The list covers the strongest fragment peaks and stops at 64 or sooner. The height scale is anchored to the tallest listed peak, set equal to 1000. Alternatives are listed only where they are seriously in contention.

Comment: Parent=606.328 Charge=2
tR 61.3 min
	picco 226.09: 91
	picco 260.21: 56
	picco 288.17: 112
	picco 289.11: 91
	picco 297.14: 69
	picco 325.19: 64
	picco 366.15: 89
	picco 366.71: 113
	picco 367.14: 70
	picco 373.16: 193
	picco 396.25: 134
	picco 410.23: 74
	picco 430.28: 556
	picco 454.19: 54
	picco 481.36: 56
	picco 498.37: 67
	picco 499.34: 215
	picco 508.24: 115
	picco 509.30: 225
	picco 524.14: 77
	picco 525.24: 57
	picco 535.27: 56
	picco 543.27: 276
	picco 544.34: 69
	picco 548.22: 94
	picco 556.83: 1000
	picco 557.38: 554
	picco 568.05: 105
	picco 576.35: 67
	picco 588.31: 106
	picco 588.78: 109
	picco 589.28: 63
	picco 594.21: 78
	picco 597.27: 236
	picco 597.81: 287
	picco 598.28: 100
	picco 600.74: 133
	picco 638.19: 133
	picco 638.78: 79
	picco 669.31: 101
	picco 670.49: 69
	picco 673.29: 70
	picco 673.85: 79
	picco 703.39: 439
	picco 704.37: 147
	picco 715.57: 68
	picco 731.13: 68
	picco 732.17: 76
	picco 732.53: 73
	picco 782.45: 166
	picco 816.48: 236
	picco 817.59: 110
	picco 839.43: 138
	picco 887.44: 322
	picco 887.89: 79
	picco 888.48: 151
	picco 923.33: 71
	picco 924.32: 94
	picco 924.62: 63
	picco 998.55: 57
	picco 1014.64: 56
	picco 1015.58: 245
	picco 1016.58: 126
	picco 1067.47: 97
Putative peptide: VPQALC[Carbamidomethyl]IGPTR
Match confidence: secure, 99%
Molecular formula: C52H90N16O15S | Calculated mass: 1210.6492 Da | Share of listed intensity explained: 54% | Bonds covered: 8 of 10 | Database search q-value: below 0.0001 | Protein match: RNA helicase (AB1Y20_022348, A0AB34JFY1) | Location: 136-146 | Organism: Prymnesium parvum | Precursor neutral mass: 1210.641 Da
Marked peaks: 373.16 y3; 430.28 y4; 543.27 y5; 703.39 y6; 816.48 y7; 887.44 y8; 1015.58 y9; 508.24 y9^2; 556.83 y10^2; 325.19 b3; 396.25 b4; 509.30 b5; 669.31 b6; 782.45 b7; 839.43 b8; 998.55 y9-NH3; 297.14 a3; 481.36 a5; 597.27 prec-H2O^2; 544.34 y5 iso1; 704.37 y6 iso1; 817.59 y7 iso1; 1016.58 y9 iso1

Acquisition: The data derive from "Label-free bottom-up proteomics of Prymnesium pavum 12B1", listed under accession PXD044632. Species sampled: Prymnesium parvum. Conditions of this sample: strain: 12B1; material: lyophilized cell pellet; extract: tryptic peptides (urea/SDS lysate). Digestion: trypsin. Setup: Orbitrap Fusion, CID. Low-resolution MS/MS; allow 0.5 m/z on fragment masses.